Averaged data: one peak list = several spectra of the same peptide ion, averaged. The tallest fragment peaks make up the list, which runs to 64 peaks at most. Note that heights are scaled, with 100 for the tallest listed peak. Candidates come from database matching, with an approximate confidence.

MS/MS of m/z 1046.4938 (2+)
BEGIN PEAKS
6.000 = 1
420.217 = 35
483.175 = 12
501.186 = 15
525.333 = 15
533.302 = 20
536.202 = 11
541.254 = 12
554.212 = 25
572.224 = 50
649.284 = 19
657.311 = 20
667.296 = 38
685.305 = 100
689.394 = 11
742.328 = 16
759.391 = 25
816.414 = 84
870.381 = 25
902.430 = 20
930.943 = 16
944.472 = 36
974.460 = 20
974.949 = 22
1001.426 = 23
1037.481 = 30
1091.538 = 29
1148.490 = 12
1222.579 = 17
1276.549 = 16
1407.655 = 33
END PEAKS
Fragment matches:
- 420.217: y3
- 533.302: y4
- 759.391: y6
- 816.414: y7
- 944.472: y8
- 1091.538: y9
- 1222.579: y10
- 1407.655: y12
- 902.430: y16^2
- 930.943: y17^2
- 974.460: y18^2
- 501.186: b6
- 572.224: b7
- 685.305: b8
- 742.328: b9
- 870.381: b10
- 1001.426: b11
- 1148.490: b12
- 1276.549: b13
- 483.175: b6-H2O
- 554.212: b7-H2O
- 667.296: b8-H2O
- 657.311: a8
- 1037.481: prec-H2O^2
- 974.949: y18^2 M+1
Suggested sequence: GSSGPDAIGQMFQGPELWSK (99%)
Molecular formula: C92H138N24O30S | Theoretical neutral mass: 2090.9731 Da | Backbone bonds with an ion: 14 of 19

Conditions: Taxon: Zea mays. Peptide fragmentation: CID.